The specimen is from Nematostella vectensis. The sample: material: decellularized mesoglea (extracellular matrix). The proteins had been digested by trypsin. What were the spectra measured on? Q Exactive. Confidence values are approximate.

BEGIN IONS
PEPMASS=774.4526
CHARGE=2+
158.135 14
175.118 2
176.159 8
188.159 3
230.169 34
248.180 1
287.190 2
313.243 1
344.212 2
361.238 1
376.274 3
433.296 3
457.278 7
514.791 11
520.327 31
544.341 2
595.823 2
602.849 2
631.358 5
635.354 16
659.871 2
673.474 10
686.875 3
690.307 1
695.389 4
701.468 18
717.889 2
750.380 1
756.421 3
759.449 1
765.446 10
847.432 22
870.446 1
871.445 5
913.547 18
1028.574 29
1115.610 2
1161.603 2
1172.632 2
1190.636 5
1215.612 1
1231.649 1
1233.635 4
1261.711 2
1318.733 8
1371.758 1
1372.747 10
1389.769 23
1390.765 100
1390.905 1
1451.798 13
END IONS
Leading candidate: (+229.16)-GGK(+229.16)PDDSGK(+229.16) - firm
Mods: a TMT 6/10/11-plex tag on the N-terminus, a TMT 6/10/11-plex tag on K3 and a TMT 6/10/11-plex tag on K9 | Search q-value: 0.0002 | Protein's organism: Nematostella vectensis | Neutral mass: 1546.891 Da
What each peak is:
230.169 whole tag
520.327 y3
1028.574 b6
847.432 y6
701.468 b3
913.547 b5
635.354 y4
514.791 b6++
673.474 a3
765.446 precursor-H2O++
457.278 b5++
631.358 y8++
376.274 y1
433.296 y2
287.190 b1
602.849 y7++
344.212 b2
1115.610 b7
1261.711 y8
1172.632 b8
750.380 y5